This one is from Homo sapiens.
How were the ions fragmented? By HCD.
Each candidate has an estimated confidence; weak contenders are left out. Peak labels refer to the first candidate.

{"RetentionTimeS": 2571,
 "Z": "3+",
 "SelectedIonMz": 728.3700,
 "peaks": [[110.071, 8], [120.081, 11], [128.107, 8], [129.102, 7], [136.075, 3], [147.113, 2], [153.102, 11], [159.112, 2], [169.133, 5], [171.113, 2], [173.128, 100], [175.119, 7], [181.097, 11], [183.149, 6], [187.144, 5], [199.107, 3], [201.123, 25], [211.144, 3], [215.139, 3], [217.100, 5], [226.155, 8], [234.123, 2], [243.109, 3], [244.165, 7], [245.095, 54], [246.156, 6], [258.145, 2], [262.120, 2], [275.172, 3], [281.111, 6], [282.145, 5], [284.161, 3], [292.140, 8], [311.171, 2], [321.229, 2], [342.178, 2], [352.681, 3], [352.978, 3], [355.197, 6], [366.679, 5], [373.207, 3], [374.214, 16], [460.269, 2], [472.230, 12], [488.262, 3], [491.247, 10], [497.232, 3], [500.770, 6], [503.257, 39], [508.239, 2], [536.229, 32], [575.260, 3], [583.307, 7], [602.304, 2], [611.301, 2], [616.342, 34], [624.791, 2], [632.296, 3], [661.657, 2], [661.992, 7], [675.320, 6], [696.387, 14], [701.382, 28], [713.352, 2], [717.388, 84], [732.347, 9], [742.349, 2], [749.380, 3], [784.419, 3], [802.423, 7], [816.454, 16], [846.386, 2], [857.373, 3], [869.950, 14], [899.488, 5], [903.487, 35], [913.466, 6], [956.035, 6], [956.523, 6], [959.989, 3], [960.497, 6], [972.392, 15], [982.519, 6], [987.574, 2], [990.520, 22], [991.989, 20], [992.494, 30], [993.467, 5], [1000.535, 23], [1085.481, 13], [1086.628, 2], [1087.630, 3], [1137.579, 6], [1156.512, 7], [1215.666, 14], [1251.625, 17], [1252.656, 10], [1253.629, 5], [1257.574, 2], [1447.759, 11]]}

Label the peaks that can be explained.
173.128 (a2+), 717.388 (y6+), 245.095 (int. PM(ox)), 503.257 (y4+), 903.487 (y8+), 616.342 (y5+), 536.229 (int. PM(ox)PGH), 992.494 (y18++ isotope), 201.123 (b2+), 990.520 (y9+), 991.989 (y18++), 1251.625 (y11+), 816.454 (y7+), 374.214 (y3+), 869.950 (y16++), 1447.759 (y13+), 120.081 (imm(F)), 292.140 (int. PGH), 110.071 (imm(H)), 175.119 (y1+), 1137.579 (y10+), 675.320 (b13-H2O++), 246.156 (y2+), 183.149 (int. IP-CO), 217.100 (int. PM(ox)-CO), 187.144 (int. TL-CO), 632.296 (b12-NH3++), 211.144 (int. IP), 215.139 (int. TL), 959.989 (y18-CH4SO++), 488.262 (int. PGHPV), 602.304 (int. PGHPVN), 311.171 (int. PVN), 262.120 (int. NF), 234.123 (int. NF-CO)

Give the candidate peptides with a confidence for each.
SIPM(ox)PGHPVNFSSVTLEQAR
ID confidence: firm, 99%
Runners-up: none in contention

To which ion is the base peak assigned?
For m/z 173.128, the assignment is a2+: the first 2 residues (SI), charge 1+, minus CO.

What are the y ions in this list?
y1, y2, y3, y4, y5, y6, y7, y8, y9, y10, y11, y13, y16 and y18.

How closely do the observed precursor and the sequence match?
With a calculated m/z of 728.3686, the error comes to +1.9 ppm.